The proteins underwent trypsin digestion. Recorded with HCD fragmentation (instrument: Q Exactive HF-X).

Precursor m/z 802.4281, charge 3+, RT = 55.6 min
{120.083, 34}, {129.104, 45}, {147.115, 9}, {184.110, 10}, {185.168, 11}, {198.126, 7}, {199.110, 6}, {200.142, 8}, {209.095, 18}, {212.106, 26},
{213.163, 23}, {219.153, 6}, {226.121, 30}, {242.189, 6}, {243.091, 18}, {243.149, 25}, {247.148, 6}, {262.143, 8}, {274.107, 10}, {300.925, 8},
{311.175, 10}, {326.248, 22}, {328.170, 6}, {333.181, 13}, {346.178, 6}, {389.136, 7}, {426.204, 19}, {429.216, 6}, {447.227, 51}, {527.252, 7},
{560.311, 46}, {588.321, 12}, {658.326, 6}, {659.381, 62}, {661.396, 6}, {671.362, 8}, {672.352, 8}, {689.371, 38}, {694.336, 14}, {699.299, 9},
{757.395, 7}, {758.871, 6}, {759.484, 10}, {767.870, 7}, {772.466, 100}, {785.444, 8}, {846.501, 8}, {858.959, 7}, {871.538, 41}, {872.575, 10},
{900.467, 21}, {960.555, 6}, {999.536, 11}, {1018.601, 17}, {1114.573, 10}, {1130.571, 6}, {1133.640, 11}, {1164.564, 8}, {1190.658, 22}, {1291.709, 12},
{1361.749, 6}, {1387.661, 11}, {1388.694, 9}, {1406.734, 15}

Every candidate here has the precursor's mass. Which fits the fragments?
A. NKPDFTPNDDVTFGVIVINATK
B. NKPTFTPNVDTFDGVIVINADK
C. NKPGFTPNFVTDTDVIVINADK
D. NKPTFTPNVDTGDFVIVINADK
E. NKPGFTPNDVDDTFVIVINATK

D, peptide NKPTFTPNVDTGDFVIVINADK.

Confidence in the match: confident
Peak annotations: {"y7": 772.466, "y6": 659.381, "y4": 447.227, "y5": 560.311, "y1-18": 129.104, "y8": 871.538, "b6": 689.371, "imm(F)": 120.083, "b2-17": 226.121, "int PN": 212.106, "b2": 243.149, "int VI": 213.163, "y11": 1190.658, "int IVI": 326.248, "b8": 900.467, "int PNVD": 426.204, "y9": 1018.601, "y13": 1406.734, "b13^2": 694.336, "y3": 333.181, "y12": 1291.709, "b5": 588.321, "int VI-28": 185.168, "b13": 1387.661, "b9": 999.536, "y10": 1133.640, "int PNV": 311.175, "int PN-28": 184.110, "int DTG": 274.107, "b10": 1114.573, "y1": 147.115, "y2": 262.143, "b6-18": 671.362, "b6-17": 672.352, "int PNVDT": 527.252, "y16^2": 858.959, "b14^2": 767.870, "int DTGD": 389.136, "y4-18": 429.216, "int PT": 199.110, "int PTF": 346.178, "int FV": 247.148, "int PTF-18": 328.170, "int FV-28": 219.153, "int PTFTPN": 658.326, "b14-18^2": 758.871}